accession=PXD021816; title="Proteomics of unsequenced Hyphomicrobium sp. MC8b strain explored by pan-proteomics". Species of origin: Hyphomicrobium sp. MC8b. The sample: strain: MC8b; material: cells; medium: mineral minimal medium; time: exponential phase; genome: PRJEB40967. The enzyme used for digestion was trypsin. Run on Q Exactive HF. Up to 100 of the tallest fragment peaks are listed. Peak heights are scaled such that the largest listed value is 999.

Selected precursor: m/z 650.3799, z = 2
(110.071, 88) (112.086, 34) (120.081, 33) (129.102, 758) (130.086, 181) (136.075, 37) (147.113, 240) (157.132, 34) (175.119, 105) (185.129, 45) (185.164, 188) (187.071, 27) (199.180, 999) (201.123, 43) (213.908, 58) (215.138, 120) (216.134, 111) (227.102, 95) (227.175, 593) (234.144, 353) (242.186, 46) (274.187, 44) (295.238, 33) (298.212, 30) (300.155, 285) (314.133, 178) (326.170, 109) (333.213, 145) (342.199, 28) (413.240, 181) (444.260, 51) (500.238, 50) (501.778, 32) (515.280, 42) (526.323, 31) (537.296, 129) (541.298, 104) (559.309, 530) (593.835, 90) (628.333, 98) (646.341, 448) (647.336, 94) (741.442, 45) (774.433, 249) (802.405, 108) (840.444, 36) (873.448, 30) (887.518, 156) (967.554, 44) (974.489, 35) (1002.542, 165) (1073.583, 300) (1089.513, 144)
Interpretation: LLADLKSPEVSK (near certain)
Precursor error: +0.5 ppm
Explained intensity: 84%
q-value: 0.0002
Source protein: 2OG-Fe(II) oxygenase superfamily protein (SAMN04488557_3222, A0A1I7NSG9)
Observed mass: 1298.745 Da
Residues whose order the peaks leave open: P8-E9
Explained peaks: 129.10 is y1-H2O | 130.09 is y1-NH3 | 147.11 is y1 | 157.13 is internal LA-CO | 185.13 is internal LA | 187.07 is internal AD | 199.18 is a2 | 216.13 is y2-H2O | 227.10 is internal PE | 227.18 is b2 | 234.14 is y2 | 242.19 is internal LK | 298.21 is b3 | 300.16 is internal LAD | 314.13 is internal SPE | 326.17 is internal PEV | 333.21 is y3 | 413.24 is b4 | 444.26 is y8^2 | 501.78 is y9^2 | 526.32 is b5 | 537.30 is y10^2 | 541.30 is y5-H2O | 559.31 is y5 | 593.84 is y11^2 | 628.33 is y6-H2O | 646.34 is y6 | 741.44 is b7 | 774.43 is y7 | 887.52 is y8 | 967.55 is b9 | 1002.54 is y9 | 1073.58 is y10